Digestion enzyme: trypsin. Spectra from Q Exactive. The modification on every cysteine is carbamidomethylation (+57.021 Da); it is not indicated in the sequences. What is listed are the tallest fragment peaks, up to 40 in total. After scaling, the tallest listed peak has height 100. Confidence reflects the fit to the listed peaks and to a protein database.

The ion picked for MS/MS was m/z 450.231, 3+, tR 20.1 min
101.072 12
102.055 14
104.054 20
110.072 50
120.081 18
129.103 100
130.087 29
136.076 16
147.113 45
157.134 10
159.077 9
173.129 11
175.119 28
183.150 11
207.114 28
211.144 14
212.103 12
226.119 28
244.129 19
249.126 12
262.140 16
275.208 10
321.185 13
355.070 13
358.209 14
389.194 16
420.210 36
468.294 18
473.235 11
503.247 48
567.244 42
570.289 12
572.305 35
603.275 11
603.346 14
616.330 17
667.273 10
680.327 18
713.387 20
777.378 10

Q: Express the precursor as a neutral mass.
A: 1347.671 Da [(m/z − 1.00728) × 3].

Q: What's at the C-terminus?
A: The residue is lysine (K).

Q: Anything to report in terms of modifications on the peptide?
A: Yes, it has oxidation on M9.

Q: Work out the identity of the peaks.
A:
m/z 147.11: y1
m/z 262.14: y2
m/z 420.21: y4
m/z 567.24: y5
m/z 680.33: y6
m/z 777.38: y7
m/z 389.19: y7++
m/z 572.31: b6
m/z 129.10: y1-H2O
m/z 130.09: y1-NH3
m/z 244.13: y2-H2O
m/z 503.25: y5-CH4SO
m/z 616.33: y6-CH4SO
m/z 713.39: y7-CH4SO
m/z 358.21: internal-KGTA
m/z 104.05: immonium M

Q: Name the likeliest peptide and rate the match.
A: VDKGTAPLM[Oxidation]GTDK, 0.99

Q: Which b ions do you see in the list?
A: b6.

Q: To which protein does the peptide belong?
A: Fructose-bisphosphate aldolase B (aldob, P53447), residues 109 to 121.

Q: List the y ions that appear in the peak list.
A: y1, y2, y4, y5, y6 and y7.

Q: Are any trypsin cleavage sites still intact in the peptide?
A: 1 left uncut: after K3.